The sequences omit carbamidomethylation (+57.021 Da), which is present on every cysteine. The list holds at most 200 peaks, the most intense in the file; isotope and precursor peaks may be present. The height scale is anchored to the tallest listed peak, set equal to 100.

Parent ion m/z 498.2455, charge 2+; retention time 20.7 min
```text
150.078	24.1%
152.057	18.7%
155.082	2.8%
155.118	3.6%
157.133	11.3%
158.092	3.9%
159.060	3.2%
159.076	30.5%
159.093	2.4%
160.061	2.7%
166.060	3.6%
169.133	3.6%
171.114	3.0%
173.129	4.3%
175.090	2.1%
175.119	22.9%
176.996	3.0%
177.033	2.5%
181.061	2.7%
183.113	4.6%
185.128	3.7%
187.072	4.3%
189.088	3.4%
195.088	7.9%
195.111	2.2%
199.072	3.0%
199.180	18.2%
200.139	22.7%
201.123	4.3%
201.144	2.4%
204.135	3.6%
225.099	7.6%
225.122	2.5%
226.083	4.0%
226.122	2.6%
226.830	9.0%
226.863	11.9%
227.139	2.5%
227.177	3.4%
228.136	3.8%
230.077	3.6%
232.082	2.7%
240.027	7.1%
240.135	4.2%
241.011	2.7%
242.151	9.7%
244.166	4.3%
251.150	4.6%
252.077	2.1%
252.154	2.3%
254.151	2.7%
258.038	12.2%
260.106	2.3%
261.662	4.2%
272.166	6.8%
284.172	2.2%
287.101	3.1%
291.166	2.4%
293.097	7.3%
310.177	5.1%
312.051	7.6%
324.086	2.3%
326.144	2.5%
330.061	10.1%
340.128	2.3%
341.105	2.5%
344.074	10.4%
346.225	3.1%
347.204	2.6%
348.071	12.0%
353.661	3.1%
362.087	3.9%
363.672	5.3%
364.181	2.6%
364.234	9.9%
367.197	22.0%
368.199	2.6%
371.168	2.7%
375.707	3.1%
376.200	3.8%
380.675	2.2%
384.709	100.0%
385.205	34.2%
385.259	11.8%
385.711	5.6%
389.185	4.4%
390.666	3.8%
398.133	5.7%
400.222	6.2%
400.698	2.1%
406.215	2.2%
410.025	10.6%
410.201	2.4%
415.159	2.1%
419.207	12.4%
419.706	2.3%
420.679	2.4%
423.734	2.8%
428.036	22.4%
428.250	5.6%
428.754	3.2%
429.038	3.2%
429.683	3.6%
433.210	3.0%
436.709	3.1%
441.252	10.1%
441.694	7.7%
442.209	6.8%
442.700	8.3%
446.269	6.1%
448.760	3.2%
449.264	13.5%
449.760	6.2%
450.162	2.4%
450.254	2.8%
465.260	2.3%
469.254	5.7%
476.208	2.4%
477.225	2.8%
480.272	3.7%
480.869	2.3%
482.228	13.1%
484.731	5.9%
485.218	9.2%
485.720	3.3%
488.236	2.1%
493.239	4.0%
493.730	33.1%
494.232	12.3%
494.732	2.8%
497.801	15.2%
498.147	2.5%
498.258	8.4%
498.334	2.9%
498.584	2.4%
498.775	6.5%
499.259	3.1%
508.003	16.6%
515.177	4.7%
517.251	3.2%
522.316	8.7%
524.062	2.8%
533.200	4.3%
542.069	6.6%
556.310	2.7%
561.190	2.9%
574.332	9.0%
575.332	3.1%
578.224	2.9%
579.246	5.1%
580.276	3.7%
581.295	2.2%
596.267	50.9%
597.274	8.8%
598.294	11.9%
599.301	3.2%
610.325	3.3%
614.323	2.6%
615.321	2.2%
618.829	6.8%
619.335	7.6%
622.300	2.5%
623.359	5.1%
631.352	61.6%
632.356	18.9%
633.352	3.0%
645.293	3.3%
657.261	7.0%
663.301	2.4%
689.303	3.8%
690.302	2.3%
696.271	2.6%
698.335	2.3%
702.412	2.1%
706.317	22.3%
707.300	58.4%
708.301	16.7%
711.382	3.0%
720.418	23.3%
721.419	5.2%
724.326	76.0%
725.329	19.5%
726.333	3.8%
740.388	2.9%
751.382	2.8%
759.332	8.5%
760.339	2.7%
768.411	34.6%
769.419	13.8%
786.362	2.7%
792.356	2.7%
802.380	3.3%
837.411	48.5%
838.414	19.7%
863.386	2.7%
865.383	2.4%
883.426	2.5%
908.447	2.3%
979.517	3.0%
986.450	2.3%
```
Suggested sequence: SAIQNDGYK (almost certain)
PTMs: none
Molecular formula: C42H66N12O16
Mass error: +4.5 ppm
Share of listed intensity explained: 27%
Observed mass: 994.476 Da
Cleavage: one end was not made by the enzyme
Residues whose order the peaks leave open: Y8-K9
Ion assignments: 724.33 -> y6; 707.30 -> y6-NH3; 596.27 -> y5; 837.41 -> y7; 159.08 -> b2; 706.32 -> y6-H2O; 367.20 -> y3; 838.41 -> y7 13C; 725.33 -> y6 13C; 708.30 -> y6-NH3 13C; 482.23 -> y4; 419.21 -> y7++; 597.27 -> y5 13C; 400.22 -> b4; 579.25 -> y5-NH3; 310.18 -> y2; 244.17 -> a3; 726.33 -> y6 13C2; 353.66 -> y6-H2O++; 287.10 -> internal NDG; 254.15 -> b3-H2O; 368.20 -> y3 13C; 450.16 -> internal NDGY; 410.20 -> y7-H2O++; 908.45 -> y8; 419.71 -> y7++ 13C; 415.16 -> internal QNDG

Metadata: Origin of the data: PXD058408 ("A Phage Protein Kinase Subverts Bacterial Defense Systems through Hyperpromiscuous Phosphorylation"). The sample originates from Escherichia coli. Experimental condition: material: cells. Proteolysis: trypsin. Fragmented using HCD.